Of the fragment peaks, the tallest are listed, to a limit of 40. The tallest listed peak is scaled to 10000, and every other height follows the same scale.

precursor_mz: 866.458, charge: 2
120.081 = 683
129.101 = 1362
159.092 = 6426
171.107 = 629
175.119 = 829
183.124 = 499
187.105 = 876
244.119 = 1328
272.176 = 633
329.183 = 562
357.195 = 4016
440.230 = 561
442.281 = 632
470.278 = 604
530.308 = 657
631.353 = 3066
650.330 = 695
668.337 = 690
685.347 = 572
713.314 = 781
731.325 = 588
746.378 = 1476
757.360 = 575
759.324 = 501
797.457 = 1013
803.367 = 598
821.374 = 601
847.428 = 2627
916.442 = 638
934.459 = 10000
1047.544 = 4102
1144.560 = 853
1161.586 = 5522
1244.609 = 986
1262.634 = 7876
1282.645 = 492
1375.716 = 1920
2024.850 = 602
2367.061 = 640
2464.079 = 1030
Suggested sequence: LGWLTNLSTDTGANLR [0.99]
Calculated monoisotopic mass: 1730.8951 Da; Explained intensity: 76%; Cleavages seen: 10 of 15; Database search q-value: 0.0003; Neutral mass: 1730.901 Da
Assignments: 159.092 imm W; 175.119 y1; 329.183 internal LTN; 357.195 b3; 442.281 a4; 470.278 b4; 530.308 y5; 631.353 y6; 668.337 b6-NH3; 746.378 y7; 847.428 y8; 916.442 y9-H2O; 934.459 y9; 1047.544 y10; 1144.560 y11-NH3; 1161.586 y11; 1262.634 y12; 1375.716 y13

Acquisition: The sample was digested using trypsin.